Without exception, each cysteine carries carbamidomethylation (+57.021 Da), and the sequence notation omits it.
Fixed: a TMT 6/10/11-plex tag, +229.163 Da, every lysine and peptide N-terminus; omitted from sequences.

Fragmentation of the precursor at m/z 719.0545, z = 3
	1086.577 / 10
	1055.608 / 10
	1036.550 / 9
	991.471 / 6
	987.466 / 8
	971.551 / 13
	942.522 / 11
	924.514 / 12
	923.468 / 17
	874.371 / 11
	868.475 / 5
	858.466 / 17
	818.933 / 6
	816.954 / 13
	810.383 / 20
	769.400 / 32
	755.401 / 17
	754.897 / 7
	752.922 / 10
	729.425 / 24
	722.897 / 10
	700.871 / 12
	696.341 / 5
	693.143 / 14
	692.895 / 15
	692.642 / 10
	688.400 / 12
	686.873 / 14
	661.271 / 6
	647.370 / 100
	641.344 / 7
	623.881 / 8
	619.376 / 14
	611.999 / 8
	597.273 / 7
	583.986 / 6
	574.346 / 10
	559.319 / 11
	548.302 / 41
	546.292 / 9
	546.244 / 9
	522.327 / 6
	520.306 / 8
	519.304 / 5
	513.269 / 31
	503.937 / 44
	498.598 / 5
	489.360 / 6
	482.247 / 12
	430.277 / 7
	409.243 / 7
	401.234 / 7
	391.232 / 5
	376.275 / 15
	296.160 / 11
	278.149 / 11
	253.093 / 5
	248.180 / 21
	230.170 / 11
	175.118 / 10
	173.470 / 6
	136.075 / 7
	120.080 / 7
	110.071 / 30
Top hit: GNFVPPTLLINVDHSM(ox)R (very strong, 99%)
Error: -1.9 ppm; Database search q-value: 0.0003; Protein: aldehyde dehydrogenase (NAD(+)) (CTHT_0031090, G0S486); Residues: 346-362; Species: Chaetomium thermophilum; Residues the ladder does not order: G1-N2, P5-T7, I10-V12, H14-M16
Ions assigned:
	1086.577 / 10 <unknown>
	1055.608 / 10 <b8>
	1036.550 / 9 <y9-CH4SO>
	991.471 / 6 <unknown>
	987.466 / 8 <y8>
	971.551 / 13 <unknown>
	942.522 / 11 <b7>
	924.514 / 12 <b7-H2O>
	923.468 / 17 <y8-CH4SO>
	874.371 / 11 <unknown>
	868.475 / 5 <unknown>
	858.466 / 17 <unknown>
	818.933 / 6 <unknown>
	816.954 / 13 <unknown>
	810.383 / 20 <y7-CH4SO>
	769.400 / 32 <unknown>
	755.401 / 17 <unknown>
	754.897 / 7 <y13²⁺>
	752.922 / 10 <unknown>
	729.425 / 24 <unknown>
	722.897 / 10 <y13-CH4SO²⁺>
	700.871 / 12 <unknown>
	696.341 / 5 <y6-CH4SO>
	693.143 / 14 <unknown>
	692.895 / 15 <unknown>
	692.642 / 10 <unknown>
	688.400 / 12 <unknown>
	686.873 / 14 <unknown>
	661.271 / 6 <y5>
	647.370 / 100 <b4>
	641.344 / 7 <unknown>
	623.881 / 8 <unknown>
	619.376 / 14 <a4>
	611.999 / 8 <unknown>
	597.273 / 7 <y5-CH4SO>
	583.986 / 6 <unknown>
	574.346 / 10 <unknown>
	559.319 / 11 <unknown>
	548.302 / 41 <b3>
	546.292 / 9 <unknown>
	546.244 / 9 <y4>
	522.327 / 6 <PPTLL internal>
	520.306 / 8 <a3>
	519.304 / 5 <unknown>
	513.269 / 31 <unknown>
	503.937 / 44 <unknown>
	498.598 / 5 <unknown>
	489.360 / 6 <unknown>
	482.247 / 12 <y4-CH4SO>
	430.277 / 7 <unknown>
	409.243 / 7 <PPTL internal>
	401.234 / 7 <b2>
	391.232 / 5 <unknown>
	376.275 / 15 <unknown>
	296.160 / 11 <PPT internal>
	278.149 / 11 <PPT-H2O internal>
	253.093 / 5 <unknown>
	248.180 / 21 <unknown>
	230.170 / 11 <tag ion>
	175.118 / 10 <y1>
	173.470 / 6 <unknown>
	136.075 / 7 <unknown>
	120.080 / 7 <F immonium>
	110.071 / 30 <H immonium>

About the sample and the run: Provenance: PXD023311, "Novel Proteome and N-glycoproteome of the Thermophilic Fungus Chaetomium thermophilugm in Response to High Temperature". The biological material was derived from Thermochaetoides thermophila. Conditions of this sample: strain: CGMCC 3.17990; material: mycelium; medium: CCM medium; time: 3 days growth; temperature: 30, 50 and 55 °C mixed in one TMT set; fraction: 4. Proteins were digested with trypsin. Acquisition details: instrument Q Exactive Plus, fragmentation HCD.